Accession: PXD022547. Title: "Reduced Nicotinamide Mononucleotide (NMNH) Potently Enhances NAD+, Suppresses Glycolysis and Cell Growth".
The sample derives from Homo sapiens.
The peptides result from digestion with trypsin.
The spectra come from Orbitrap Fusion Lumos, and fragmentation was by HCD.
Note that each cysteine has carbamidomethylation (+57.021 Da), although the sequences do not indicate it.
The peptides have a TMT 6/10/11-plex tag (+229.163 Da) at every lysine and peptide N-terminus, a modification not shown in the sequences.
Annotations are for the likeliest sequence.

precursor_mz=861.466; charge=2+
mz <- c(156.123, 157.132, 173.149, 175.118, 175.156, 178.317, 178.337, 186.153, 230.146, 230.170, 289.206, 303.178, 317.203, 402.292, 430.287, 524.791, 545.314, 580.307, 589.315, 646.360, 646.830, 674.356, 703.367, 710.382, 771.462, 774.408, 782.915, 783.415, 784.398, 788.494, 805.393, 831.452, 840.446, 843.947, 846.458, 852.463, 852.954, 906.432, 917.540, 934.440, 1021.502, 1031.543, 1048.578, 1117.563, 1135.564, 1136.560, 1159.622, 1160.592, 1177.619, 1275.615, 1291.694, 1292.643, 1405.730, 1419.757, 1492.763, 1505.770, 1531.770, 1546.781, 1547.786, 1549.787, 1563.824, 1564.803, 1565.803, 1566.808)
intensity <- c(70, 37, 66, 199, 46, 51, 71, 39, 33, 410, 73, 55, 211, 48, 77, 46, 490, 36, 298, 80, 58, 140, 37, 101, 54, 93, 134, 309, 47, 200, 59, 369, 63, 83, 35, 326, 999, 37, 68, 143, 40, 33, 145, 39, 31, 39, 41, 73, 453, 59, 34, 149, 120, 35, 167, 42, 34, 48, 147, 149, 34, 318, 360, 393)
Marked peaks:
175.118: y1
303.178: y2
788.494: y4
917.540: y5
1048.578: y6
524.791: y6^2+
1177.619: y7
589.315: y7^2+
1292.643: y8
646.830: y8^2+
1405.730: y9
703.367: y9^2+
317.203: b1
430.287: b2
545.314: b3
674.356: b4
805.393: b5
934.440: b6
1291.694: b7
646.360: b7^2+
1419.757: b8
710.382: b8^2+
774.408: b9^2+
771.462: y4-NH3
1031.543: y6-NH3
1159.622: y7-H2O
1160.592: y7-NH3
580.307: y7-H2O^2+
1275.615: y8-NH3
289.206: a1
402.292: a2
852.463: precursor-H2O^2+
852.954: precursor-NH3^2+
230.170: cleaved tag
Top candidate: SLDEMEKQQR
Certainty: 0.99
Next best: n/a
Chemical formula: C66[13C]8H126N18[15N]2O24S
Source protein: Splicing factor, proline- and glutamine-rich (SFPQ, P23246)